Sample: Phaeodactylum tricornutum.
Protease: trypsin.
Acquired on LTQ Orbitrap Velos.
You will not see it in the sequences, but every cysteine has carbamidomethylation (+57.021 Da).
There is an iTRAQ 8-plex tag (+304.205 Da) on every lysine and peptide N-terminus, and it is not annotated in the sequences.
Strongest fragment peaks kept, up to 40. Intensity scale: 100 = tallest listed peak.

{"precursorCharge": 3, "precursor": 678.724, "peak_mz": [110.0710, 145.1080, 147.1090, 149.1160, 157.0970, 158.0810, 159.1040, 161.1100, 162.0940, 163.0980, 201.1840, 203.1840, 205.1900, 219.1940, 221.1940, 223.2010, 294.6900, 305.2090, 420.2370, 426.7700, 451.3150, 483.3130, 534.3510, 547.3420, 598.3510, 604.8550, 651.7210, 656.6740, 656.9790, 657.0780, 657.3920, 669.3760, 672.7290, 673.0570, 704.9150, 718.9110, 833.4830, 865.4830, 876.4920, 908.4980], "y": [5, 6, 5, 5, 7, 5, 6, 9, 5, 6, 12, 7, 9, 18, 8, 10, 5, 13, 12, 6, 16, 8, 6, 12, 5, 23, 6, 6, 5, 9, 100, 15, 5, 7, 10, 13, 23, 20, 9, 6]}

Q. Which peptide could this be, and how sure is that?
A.
* DKLQDEVM(ox)K | 0.99

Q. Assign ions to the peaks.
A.
ion	m/z
whole tag	305.2090
b1+	420.2370
b2++	426.7700
y1+	451.3150
b3++	483.3130
y2-CH4SO+	534.3510
b4++	547.3420
y2+	598.3510
b5++	604.8550
parent-CH4SO+++	657.3920
b6++	669.3760
b7++	718.9110

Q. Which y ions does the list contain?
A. y1 and y2.

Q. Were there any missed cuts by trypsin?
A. missed=1; after K2.

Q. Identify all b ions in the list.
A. b1, b2, b3, b4, b5, b6 and b7.

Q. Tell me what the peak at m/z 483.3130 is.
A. m/z 483.3130 is identified as b3++, representing the first 3 residues (DKL), charge 2+.